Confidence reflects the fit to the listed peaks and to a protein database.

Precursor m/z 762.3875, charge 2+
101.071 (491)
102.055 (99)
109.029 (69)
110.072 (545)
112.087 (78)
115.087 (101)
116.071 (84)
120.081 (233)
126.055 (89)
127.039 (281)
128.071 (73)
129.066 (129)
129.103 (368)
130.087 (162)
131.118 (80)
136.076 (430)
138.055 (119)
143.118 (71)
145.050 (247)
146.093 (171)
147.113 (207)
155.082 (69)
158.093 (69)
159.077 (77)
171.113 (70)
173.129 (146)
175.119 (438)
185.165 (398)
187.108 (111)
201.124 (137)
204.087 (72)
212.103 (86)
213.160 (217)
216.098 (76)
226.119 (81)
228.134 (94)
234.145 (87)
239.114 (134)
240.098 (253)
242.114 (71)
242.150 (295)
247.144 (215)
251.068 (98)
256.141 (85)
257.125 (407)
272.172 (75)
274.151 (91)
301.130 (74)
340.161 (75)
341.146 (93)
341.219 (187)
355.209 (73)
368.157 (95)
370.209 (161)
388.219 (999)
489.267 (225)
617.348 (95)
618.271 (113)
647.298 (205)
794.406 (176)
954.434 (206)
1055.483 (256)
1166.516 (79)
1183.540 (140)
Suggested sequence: VLQQTC(+57.02)GTFTPGSK 99%
PTMs: carbamidomethylation on C6
Formula: C65H106N18O22S
Calculated monoisotopic mass: 1522.7450 Da
Matched intensity: 43%
Backbone bonds with an ion: 9 of 13
Measured neutral mass: 1522.760 Da
Residues whose order the peaks leave open: V1-L2, G7-F9, P11-G12
Peaks accounted for:
147.11,y1
234.15,y2
388.22,y4
489.27,y5
794.41,y8
954.43,y9
1055.48,y10
1183.54,y11
213.16,b2
341.22,b3
129.10,y1-H2O
130.09,y1-NH3
370.21,y4-H2O
1166.52,y11-NH3
647.30,y12-H2O 2+
185.17,a2
242.11,internal-PGS
101.07,immonium Q
120.08,immonium F

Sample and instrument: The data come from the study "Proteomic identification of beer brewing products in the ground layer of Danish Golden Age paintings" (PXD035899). Palaeoproteomic analysis of the ground layer of canvas paintings from the Danish Golden Age, to identify the protein-based materials used. Samples from ten paintings were digested and measured by LC-MS/MS alongside laboratory blanks, and the data were also processed with a metabolomics workflow. Canvas samples extracted in GuHCl/TCEP/CAA/Tris at 80°C, LysC then trypsin digestion, C18 stage-tip cleanup; nanoLC C18 77 min gradient, DDA on Q Exactive HF (pilot top12, main top10) or Q Exactive HF-X. Recorded for this sample: material: painting ground layer (canvas). The digesting enzyme was trypsin. Spectra were recorded on Q Exactive HF using HCD fragmentation.